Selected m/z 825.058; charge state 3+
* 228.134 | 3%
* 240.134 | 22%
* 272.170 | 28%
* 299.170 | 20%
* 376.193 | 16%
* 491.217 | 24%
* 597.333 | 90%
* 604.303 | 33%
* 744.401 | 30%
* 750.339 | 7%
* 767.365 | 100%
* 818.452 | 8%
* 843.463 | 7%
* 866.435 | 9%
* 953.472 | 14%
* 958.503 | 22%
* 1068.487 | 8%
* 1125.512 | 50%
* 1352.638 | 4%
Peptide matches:
1. VNGNTPFDYINLGDSVYLDNSR 90%
Elemental formula: C108H161N29O38
Monoisotopic mass: 2472.1557 Da
Intensity explained: 54%
Bond coverage: 9 of 21
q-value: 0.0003
Protein: Histidine-specific outer membrane porin D (opdC, Q88PP9)
Order not fixed by the main ion series: V1-I10, N11-L12, N20-R22
Peak identities: 376.193 = y3, 491.217 = y4, 604.303 = y5, 767.365 = y6, 866.435 = y7, 953.472 = y8, 1068.487 = y9, 1125.512 = y10, 1352.638 = y12, 750.339 = y6-17, 228.134 = int. IN

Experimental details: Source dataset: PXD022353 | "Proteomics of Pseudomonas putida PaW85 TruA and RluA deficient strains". The biological material was derived from Pseudomonas putida KT2440. Recorded for this sample: strain: PaW85 (KT2440 isogenic); material: whole cells; genotype: rluA deletion; medium: M9 glucose + casamino acids; time: mid-log phase. The protease here was trypsin. MS/MS acquired on LTQ Orbitrap XL.